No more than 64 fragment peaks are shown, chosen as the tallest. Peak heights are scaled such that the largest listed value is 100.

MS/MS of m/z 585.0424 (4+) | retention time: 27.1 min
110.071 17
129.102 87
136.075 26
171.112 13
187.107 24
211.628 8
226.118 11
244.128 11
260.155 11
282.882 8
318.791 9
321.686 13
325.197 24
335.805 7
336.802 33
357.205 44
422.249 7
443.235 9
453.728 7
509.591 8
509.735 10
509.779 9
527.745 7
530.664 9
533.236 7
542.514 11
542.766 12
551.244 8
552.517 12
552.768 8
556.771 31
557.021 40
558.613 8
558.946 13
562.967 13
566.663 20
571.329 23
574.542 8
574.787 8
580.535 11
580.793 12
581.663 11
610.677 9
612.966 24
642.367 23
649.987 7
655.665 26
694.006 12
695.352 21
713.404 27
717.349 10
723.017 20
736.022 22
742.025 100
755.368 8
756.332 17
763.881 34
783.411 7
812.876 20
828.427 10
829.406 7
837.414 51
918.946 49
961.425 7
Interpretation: IGSDKYFHARGNYDAAKRGPGG - 0.99
Calculated monoisotopic mass: 2336.1410 Da | Precursor mass error: -0.2 ppm | Matched intensity: 61% | Bonds covered: 13 of 21 | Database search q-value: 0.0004 | Residues whose order the peaks leave open: A9-Y13, R18-G22
Assigned peaks: 110.07 immonium H, 136.08 immonium Y, 171.11 b2, 244.13 internal DK, 321.69 y7^2+, 357.21 y8^2+, 443.24 y5, 509.59 y15^3+, 542.51 y20^4+, 542.77 y20^4+ M+1, 556.77 y21^4+, 557.02 y21^4+ M+1, 558.61 y16^3+, 558.95 y16^3+ M+1, 571.33 y6, 580.54 parent-18^4+, 612.97 y17^3+, 642.37 y7, 655.67 y18^3+, 694.01 y19^3+, 695.35 y14^2+, 713.40 y8, 723.02 y20^3+, 742.03 y21^3+, 755.37 b13^2+, 763.88 y15^2+, 812.88 b14^2+, 828.43 y9, 837.41 y16^2+, 918.95 y17^2+

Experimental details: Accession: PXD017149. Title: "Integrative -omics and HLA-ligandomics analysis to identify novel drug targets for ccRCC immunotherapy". Organism: Homo sapiens. Recorded for this sample: material: tumor tissue; clinical group: clear cell renal cell carcinoma; extract: HLA class II peptides (Tü39 and L243 immunoprecipitation). No protease was added before measurement. Mass spectrometer LTQ Orbitrap, fragmentation HCD.